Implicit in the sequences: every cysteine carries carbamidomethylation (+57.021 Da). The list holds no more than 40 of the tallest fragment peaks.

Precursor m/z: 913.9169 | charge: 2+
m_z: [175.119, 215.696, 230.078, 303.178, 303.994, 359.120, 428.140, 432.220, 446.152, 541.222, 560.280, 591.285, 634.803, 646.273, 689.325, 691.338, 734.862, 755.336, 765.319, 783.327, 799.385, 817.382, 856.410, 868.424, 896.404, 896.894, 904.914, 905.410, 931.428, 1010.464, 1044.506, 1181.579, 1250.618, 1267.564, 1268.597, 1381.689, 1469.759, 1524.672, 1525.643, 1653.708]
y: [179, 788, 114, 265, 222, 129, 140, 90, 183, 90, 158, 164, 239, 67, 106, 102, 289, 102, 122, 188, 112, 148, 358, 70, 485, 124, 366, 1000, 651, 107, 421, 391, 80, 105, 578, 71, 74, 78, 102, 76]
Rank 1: DNESLSHLNQEQEQR
ID confidence: 0.99
Other candidates: none found
Explained intensity: 84%
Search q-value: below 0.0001
Taxon: Bos taurus
Observed mass: 1825.819 Da
Identified fragments:
175.119  y1
230.078  b2
303.178  y2
359.120  b3
428.140  b4-H2O
432.220  y3
446.152  b4
541.222  b5-H2O
560.280  y4
591.285  y9++
634.803  y10++
646.273  b6
689.325  y5
691.338  y11++
734.862  y12++
755.336  a7
765.319  b7-H2O
783.327  b7
799.385  y13++
817.382  y6
856.410  y14++
868.424  a8
896.404  b8
904.914  p-H2O++
905.410  p-NH3++
931.428  y7
1010.464  b9
1044.506  y8
1181.579  y9
1267.564  b11
1268.597  y10
1381.689  y11
1524.672  b13

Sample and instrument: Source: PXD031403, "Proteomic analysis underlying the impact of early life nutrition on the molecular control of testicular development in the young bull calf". The sample was sourced from Bos taurus. Holstein bull calves were fed a high or moderate plane of nutrition for the first 12 weeks of life. Testes parenchyma proteomes were compared to see how early life nutrition affects testicular development. Recorded for this sample: material: testes parenchyma. The proteins had been digested by trypsin. For these measurements the instrument was Q Exactive and fragmentation was done by HCD.